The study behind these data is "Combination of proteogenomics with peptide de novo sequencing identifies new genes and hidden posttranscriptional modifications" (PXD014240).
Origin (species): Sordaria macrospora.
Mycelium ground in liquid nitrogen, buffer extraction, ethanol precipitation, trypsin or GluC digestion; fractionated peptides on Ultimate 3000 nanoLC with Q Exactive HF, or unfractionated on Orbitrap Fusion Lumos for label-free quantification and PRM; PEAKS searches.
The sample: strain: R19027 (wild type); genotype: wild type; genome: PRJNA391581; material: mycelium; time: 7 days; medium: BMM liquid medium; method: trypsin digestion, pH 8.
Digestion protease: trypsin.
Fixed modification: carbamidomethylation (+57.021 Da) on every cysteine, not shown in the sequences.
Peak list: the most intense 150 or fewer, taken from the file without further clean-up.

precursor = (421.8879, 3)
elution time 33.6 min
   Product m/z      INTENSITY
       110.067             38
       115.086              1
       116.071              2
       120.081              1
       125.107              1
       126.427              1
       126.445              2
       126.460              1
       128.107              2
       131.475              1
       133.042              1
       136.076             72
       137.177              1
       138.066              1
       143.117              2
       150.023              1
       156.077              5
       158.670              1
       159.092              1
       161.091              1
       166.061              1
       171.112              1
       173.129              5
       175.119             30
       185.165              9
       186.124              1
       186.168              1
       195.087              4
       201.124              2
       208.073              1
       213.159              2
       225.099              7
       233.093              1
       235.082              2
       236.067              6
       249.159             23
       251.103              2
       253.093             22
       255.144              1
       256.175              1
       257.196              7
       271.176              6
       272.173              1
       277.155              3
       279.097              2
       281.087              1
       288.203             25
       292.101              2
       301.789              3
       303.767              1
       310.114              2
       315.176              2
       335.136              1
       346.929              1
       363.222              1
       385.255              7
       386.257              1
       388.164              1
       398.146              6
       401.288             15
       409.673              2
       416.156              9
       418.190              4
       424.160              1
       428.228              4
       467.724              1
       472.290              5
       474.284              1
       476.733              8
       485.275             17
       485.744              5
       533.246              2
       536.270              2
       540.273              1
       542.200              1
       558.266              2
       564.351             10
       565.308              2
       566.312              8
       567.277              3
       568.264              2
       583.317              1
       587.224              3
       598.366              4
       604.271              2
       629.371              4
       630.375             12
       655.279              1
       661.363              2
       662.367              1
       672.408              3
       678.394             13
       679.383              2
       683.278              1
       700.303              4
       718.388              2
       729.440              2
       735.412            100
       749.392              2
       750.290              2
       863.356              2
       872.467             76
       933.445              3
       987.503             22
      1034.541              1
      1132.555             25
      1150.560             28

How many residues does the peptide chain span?
10 amino acid residues.

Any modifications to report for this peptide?
No modifications to list.

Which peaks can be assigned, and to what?
y1 at 175.119; y2 at 288.203; y3 at 401.288; y4 at 564.351; y5 at 678.394; y6 at 735.412; y7 at 872.467; y8 at 987.503; y9 at 1150.560; b2 at 277.155; b6 at 700.303; b7 at 863.356; y2-17 at 271.176; y5-17 at 661.363; y6-17 at 718.388; y7-17^2 at 428.228; y8-17^2 at 485.744; y9-18 at 1132.555; y9-17^2 at 567.277; b6-17 at 683.278; b9-18^2 at 536.270; a2 at 249.159; internal-HG at 195.087; internal-DH-28 at 225.099; internal-YD-28 at 251.103; internal-DH at 253.093; internal-YD at 279.097; internal-DHG at 310.114; internal-GNY at 335.136; internal-YDH at 416.156; internal-DHGN at 424.160; immonium Y at 136.076; y5-17+i at 662.367

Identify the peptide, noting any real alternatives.
- LYDHGNYLLR, 99%

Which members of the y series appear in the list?
y1, y2, y3, y4, y5, y6, y7, y8 and y9.

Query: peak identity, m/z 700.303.
m/z 700.303 = b6; the first 6 residues (LYDHGN), charge 1+.